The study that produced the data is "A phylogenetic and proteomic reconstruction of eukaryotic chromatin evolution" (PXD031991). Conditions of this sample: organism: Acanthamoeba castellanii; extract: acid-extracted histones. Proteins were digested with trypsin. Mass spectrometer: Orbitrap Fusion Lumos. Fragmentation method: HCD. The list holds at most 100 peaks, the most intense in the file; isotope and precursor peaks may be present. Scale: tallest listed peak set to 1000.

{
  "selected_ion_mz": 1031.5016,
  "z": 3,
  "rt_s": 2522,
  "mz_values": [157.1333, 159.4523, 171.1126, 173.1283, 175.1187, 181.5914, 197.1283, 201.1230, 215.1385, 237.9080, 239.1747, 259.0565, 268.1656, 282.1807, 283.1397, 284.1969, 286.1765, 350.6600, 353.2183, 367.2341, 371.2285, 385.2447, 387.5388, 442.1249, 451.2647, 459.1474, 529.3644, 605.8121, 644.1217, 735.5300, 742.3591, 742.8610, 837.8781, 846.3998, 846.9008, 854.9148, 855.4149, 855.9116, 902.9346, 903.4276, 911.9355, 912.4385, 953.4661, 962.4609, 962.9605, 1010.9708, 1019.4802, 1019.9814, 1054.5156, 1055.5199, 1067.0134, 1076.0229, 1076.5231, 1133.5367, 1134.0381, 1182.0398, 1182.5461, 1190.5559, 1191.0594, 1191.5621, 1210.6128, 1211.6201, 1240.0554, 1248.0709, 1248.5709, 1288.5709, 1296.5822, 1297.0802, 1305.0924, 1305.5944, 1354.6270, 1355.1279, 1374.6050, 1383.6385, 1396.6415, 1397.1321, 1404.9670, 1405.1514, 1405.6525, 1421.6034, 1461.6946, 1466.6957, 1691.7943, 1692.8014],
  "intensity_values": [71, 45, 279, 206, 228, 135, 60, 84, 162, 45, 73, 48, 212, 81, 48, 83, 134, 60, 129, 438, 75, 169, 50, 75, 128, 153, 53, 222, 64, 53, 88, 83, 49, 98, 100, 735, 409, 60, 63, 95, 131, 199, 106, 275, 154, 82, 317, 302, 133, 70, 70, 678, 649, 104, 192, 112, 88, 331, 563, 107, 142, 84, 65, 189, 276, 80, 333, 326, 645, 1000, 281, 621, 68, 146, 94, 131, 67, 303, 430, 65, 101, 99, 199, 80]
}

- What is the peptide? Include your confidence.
  VAITVNDNDLNTNPQGTDRTTSGQEYIR, probability 99%

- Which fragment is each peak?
  1305.5944 y23++ iso1; 854.9148 y15++; 1076.0229 y19++; 1076.5231 y19++ iso1; 1305.0924 y23++; 1355.1279 y24++ iso1; 1191.0594 y21++ iso1; 367.2341 b4-H2O+; 1405.6525 y25++ iso1; 855.4149 y15++ iso1; 1296.5822 y23-NH3++; 1190.5559 y21++; 1297.0802 y23-NH3++ iso1; 1019.4802 y18++; 1405.1514 y25++; 1019.9814 y18++ iso1; 1354.6270 y24++; 171.1126 b2+; 1248.5709 y22++ iso1; 962.4609 y17++; 175.1187 y1+; 605.8121 y10++; 268.1656 internal AIT-H2O; 173.1283 internal TV-CO; 912.4385 y16++ iso1; 1691.7943 y15-NH3+; 1134.0381 y20++ iso1; 1248.0709 y22++; 385.2447 b4+; 215.1385 internal IT; 962.9605 y17++ iso1; 459.1474 internal NDND; 1210.6128 y10+; 286.1765 internal AIT; 1054.5156 y9+; 911.9355 y16++; 1397.1321 y25-NH3++ iso1; 451.2647 y3+; 1182.0398 y21-NH3++; 1191.5621 y21++ iso2; 953.4661 y8+; 1133.5367 y20++; 1461.6946 y26++; 846.9008 y15-NH3++ iso1; 1466.6957 y13-NH3+; 846.3998 y15-NH3++; 903.4276 y16-NH3++; 1396.6415 y25-NH3++; 742.3591 y13++; 1182.5461 y21-NH3++ iso1; 1211.6201 y10+ iso1; 201.1230 internal TV; 284.1969 b3+; 742.8610 y13++ iso1; 1692.8014 y15-NH3+ iso1; 1055.5199 y9+ iso1; 1067.0134 y19-H2O++; 902.9346 y16-H2O++; 197.1283 internal IT-H2O; 855.9116 y15++ iso2; 283.1397 internal PQG

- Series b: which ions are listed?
  b2, b3 and b4.

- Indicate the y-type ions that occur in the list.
  y1, y3, y8, y9, y10, y13, y15, y16, y17, y18, y19, y20, y21, y22, y23, y24, y25 and y26.

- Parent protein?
  Uncharacterized protein (NVIE_016740, A0A060HS03, Nitrososphaera viennensis), residues 849 to 876.